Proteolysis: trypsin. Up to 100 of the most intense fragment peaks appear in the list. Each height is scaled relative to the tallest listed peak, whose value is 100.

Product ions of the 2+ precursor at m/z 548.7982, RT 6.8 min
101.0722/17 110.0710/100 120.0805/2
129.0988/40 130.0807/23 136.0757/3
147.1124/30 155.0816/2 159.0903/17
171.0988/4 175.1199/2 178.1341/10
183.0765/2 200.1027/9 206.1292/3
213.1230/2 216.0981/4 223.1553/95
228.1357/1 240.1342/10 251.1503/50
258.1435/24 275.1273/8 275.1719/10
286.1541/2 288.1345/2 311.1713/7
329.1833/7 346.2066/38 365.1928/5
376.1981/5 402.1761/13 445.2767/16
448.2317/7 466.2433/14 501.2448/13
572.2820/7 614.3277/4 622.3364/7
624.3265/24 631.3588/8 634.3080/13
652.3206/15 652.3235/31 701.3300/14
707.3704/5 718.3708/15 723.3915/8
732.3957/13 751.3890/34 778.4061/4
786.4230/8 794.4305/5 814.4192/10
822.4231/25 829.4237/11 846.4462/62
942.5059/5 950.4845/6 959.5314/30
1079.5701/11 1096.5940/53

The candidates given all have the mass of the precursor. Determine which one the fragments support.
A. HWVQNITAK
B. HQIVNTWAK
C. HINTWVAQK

Option C.

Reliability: 0.99
Peak annotations: imm(Q) (101.07); imm(H) (110.07); y(1) (147.11); imm(W) (159.09); internal AQ (200.10); internal NT (216.10); a(2) (223.16); internal IN (228.14); b(2) (251.15); y(2)-NH3 (258.14); y(2) (275.17); internal WV (286.15); internal TW (288.13); y(3)-NH3 (329.18); y(3) (346.21); b(3) (365.19); b(6)^2+ (376.20); internal NTW (402.18); y(4) (445.28); b(4)-H2O (448.23); b(4) (466.24); internal NTWV (501.24); y(5)-NH3 (614.33); a(5) (624.33); y(5) (631.36); b(5)-H2O (634.31); b(5) (652.32); a(6) (723.39); b(6) (751.39); a(7) (794.43); b(7) (822.42); y(7)-NH3 (829.42); y(7) (846.45); y(8)-NH3 (942.51); b(8) (950.48); y(8) (959.53); parent (1096.59)